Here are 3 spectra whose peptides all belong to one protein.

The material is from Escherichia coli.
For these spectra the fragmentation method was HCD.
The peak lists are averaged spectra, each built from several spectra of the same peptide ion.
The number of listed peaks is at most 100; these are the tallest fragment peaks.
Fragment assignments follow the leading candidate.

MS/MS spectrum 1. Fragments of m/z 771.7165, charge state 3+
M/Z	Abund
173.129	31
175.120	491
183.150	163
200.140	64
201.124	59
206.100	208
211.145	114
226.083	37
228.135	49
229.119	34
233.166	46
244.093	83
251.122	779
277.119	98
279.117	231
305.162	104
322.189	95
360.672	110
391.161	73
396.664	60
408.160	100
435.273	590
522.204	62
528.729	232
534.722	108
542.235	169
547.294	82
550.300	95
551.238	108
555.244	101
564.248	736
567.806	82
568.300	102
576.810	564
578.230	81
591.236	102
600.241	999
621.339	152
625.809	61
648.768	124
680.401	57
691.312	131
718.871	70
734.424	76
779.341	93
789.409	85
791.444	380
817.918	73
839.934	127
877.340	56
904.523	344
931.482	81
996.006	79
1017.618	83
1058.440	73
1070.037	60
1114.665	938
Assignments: {"175.120": "y1 +R", "322.189": "y2 +F", "435.273": "y3 +L", "550.300": "y4 +D", "621.339": "y5 +A", "734.424": "y6 +L", "791.444": "y7 +G", "904.523": "y8 +L", "1017.618": "y9 +I", "1114.665": "y10 +P", "789.409": "y15^2", "839.934": "y16^2 +T", "279.117": "b2 +MF", "408.160": "b3 +E", "522.204": "b4 +N", "305.162": "y2-NH3", "625.809": "y11-NH3^2", "251.122": "a2", "183.150": "int(PI-CO)", "200.140": "int(NI-CO)", "201.124": "int(DL-CO)", "211.145": "int(PI)", "226.083": "int(EN-H2O)", "228.135": "int(NI)", "229.119": "int(DL)", "244.093": "int(EN)", "277.119": "int(FE)", "391.161": "int(FEN)"}
First choice: MFENITAAPADPILGLADLFR and a potassium ion in place of a proton (+37.956 Da), position not fixed by the fragments, 99%

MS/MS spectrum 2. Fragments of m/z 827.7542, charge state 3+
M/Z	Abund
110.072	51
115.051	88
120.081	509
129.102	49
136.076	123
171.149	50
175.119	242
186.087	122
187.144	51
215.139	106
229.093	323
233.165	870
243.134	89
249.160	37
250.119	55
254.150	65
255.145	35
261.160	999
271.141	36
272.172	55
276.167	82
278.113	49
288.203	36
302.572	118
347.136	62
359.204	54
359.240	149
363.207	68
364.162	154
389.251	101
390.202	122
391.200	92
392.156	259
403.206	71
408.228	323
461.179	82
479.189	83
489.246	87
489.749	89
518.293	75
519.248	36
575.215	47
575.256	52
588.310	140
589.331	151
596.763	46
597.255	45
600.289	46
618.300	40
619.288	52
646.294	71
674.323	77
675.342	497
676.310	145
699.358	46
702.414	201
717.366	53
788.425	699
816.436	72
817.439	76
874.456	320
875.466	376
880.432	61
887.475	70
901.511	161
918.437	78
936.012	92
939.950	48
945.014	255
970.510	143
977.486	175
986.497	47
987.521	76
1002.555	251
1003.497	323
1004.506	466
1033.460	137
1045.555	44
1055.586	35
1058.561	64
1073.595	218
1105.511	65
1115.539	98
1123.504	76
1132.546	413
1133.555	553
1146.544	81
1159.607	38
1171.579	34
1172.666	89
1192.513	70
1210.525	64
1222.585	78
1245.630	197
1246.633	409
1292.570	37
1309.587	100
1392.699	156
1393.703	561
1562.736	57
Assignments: {"175.119": "y1 +R", "288.203": "y2 +L", "359.240": "y3 +A", "588.310": "y5 +ND", "675.342": "y6 +S", "788.425": "y7 +L", "901.511": "y8 +I", "1002.555": "y9 +T", "1073.595": "y10 +A", "1172.666": "y11 +V", "945.014": "y19^2", "1045.555": "y21^2 +SN", "115.051": "b1 +(carb)-A", "229.093": "b2 +N", "392.156": "b3 +Y", "479.189": "b4 +S", "1210.525": "b12", "1309.587": "b13 +V", "1004.506": "b20^2", "1055.586": "y10-H2O", "936.012": "y19-H2O^2", "461.179": "b4-H2O", "1192.513": "b12-H2O", "596.763": "b12-H2O^2", "597.255": "b12-NH3^2", "1292.570": "b13-NH3", "646.294": "b13-H2O^2", "1562.736": "b16-H2O", "364.162": "a3", "403.206": "int(PPAH)", "110.072": "imm H", "136.076": "imm Y"}
First choice: (carb)-ANYSNPPAHGASVVATILSNDALR, 99%

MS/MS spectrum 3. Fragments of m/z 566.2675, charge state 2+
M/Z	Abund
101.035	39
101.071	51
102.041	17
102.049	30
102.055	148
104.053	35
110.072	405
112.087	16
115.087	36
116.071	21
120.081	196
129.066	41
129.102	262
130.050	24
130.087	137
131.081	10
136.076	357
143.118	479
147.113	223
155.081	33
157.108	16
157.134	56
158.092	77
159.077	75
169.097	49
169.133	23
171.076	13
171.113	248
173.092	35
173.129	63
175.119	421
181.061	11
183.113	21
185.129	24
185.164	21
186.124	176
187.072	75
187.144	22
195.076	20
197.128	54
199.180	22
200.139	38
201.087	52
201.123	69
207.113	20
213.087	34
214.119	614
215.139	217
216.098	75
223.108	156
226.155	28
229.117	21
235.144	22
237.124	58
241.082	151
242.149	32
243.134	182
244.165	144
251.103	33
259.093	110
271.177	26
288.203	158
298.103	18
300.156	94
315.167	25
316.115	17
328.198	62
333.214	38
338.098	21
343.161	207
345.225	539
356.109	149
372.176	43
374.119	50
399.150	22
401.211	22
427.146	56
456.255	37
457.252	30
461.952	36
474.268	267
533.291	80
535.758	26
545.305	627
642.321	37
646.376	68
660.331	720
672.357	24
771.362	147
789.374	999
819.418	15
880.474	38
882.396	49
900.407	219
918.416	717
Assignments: {"175.119": "y1 +R", "288.203": "y2 +L", "345.225": "y3 +G", "474.268": "y4 +E", "545.305": "y5 +A", "660.331": "y6 +D", "789.374": "y7 +E", "918.416": "y8 +E", "101.035": "b1 +(carb)-G", "214.119": "b2 +L", "343.161": "b3 +E", "157.108": "y1-H2O", "158.092": "y1-NH3", "271.177": "y2-NH3", "328.198": "y3-NH3", "456.255": "y4-H2O", "642.321": "y6-H2O", "771.362": "y7-H2O", "900.407": "y8-H2O", "186.124": "a2", "315.167": "a3", "143.118": "int(GL-CO)", "159.077": "int(DA-CO)", "171.113": "int(GL)", "173.092": "int(AE-CO)", "187.072": "int(DA)", "201.087": "int(AE)", "215.139": "int(LE-CO)", "241.082": "int(EE-H2O)", "243.134": "int(LE)", "259.093": "int(EE)", "298.103": "int(EDA-H2O)", "300.156": "int(EGL)", "316.115": "int(EDA)", "356.109": "int(EED-H2O)", "372.176": "int(LEE)", "374.119": "int(EED)", "102.055": "imm E", "112.087": "imm R-NH3"}
First choice: (carb)-GLEEDAEGLR, 99%

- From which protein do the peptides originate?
  Aspartate aminotransferase (aspC, P00509).

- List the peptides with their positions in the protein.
  MFENITAAPADPILGLADLFR (1-21), GLEEDAEGLR (220-229), ANYSNPPAHGASVVATILSNDALR (281-304).

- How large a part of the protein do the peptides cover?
  14% of the protein: 55 of 396 residues.